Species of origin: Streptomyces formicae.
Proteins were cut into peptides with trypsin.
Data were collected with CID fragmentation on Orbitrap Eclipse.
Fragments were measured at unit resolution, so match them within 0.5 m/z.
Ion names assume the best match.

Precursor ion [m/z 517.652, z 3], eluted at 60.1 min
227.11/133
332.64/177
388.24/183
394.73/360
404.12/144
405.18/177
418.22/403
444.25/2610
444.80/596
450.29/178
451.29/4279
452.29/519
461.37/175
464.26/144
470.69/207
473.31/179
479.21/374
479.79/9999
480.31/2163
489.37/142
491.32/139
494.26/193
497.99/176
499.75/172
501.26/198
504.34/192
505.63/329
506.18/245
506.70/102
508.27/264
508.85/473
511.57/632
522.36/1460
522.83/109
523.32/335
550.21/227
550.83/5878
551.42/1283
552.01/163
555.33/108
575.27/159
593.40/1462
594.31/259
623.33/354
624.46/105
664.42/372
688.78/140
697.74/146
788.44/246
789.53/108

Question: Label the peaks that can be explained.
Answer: 451.29 = y1, 522.36 = y2, 593.40 = y3, 664.42 = y4, 418.22 = y6^2, 788.44 = b5, 394.73 = b5^2, 444.25 = b6^2, 479.79 = b7^2, 550.83 = b9^2, 452.29 = y1 M+1, 594.31 = y3 M+1, 789.53 = b5 M+1

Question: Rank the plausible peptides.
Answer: (+304.21)-SVPEAVAAAK(+304.21) [confident]

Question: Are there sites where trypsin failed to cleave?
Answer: No, none.